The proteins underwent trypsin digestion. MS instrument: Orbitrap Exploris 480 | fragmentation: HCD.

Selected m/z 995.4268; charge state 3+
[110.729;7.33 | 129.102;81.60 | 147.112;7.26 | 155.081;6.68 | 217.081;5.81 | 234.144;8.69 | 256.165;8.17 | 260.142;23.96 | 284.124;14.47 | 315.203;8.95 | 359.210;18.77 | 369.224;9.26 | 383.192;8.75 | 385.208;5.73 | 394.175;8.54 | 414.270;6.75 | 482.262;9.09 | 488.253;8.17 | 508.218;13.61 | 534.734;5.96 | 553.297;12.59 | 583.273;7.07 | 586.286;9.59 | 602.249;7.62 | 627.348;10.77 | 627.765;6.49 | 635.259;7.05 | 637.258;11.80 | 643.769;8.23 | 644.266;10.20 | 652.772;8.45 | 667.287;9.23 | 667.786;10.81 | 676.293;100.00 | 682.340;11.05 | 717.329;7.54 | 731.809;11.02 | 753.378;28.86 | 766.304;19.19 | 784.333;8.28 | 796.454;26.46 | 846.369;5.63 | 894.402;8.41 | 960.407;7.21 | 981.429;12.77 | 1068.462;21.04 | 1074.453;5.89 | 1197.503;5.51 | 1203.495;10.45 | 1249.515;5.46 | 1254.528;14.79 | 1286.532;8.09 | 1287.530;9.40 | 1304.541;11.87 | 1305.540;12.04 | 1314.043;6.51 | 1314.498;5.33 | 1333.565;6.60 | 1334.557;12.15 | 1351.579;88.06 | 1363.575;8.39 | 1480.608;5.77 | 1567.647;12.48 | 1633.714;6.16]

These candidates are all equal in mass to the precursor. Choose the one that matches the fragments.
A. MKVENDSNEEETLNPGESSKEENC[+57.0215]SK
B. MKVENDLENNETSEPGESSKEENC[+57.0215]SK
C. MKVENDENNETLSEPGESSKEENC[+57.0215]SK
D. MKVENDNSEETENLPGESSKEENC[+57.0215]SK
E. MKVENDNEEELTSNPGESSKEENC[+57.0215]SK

MKVENDENNETLSEPGESSKEENC[+57.0215]SK, listed as C.

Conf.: 0.99
Marked peaks: y1 147.112, y2 234.144, y3 394.175, y4 508.218, y5 637.258, y6 766.304, y7 894.402, y8 981.429, y9 1068.462, y9++ 534.734, y10 1197.503, y11 1254.528, y11++ 627.765, y12 1351.579, y12++ 676.293, y13 1480.608, y14 1567.647, y14++ 784.333, b2 260.142, b3 359.210, b4 488.253, b6 717.329, b7 846.369, b8 960.407, b9 1074.453, b10 1203.495, b10++ 602.249, b11 1304.541, b11++ 652.772, b14 1633.714, y1-H2O 129.102, y12-H2O 1333.565, y12-NH3 1334.557, y12-H2O++ 667.287, y12-NH3++ 667.786, y13-H2O++ 731.809, b11-H2O 1286.532, b11-H2O++ 643.769, b11-NH3++ 644.266, internal PG 155.081, internal SE 217.081, internal EPG 284.124, internal PGESSK 586.286, b11-H2O isotope 1287.530, b11 isotope 1305.540